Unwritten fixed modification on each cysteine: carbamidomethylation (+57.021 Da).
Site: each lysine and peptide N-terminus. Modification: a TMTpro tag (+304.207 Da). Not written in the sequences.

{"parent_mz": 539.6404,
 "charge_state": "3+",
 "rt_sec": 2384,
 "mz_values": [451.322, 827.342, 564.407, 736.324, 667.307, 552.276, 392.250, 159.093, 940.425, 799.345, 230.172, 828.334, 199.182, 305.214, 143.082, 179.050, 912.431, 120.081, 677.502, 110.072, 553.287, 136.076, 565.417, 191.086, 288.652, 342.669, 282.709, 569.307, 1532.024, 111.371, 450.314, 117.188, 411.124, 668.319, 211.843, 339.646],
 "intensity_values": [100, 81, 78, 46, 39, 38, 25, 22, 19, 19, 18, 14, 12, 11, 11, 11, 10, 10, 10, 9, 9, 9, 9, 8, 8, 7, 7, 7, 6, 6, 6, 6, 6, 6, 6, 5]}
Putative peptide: DSCSWLLK 90%
Mods: only the fixed ones | Elemental formula: C60[13C]14H119N13[15N]4O20S | Calculated mass: 1615.8889 Da | Backbone bonds with an ion: 4 of 7 | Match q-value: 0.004 | From protein: Interferon-induced GTP-binding protein Mx2 (Mx2, Q9WVP9) | Location: 617-624 | Protein's organism: Mus musculus | Precursor neutral mass: 1615.899 Da
Explained peaks: 159.09 = imm W, 282.71 = y2++, 392.25 = a1, 451.32 = y1, 564.41 = y2, 667.31 = b3, 677.50 = y3, 736.32 = b4-H2O, 912.43 = a5, 940.43 = b5

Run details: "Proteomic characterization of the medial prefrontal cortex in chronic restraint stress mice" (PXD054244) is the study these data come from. Biological source: Mus musculus. Conditions of this sample: material: medial prefrontal cortex. Proteins were subjected to digestion with trypsin. The peptides were measured on Orbitrap Fusion Lumos.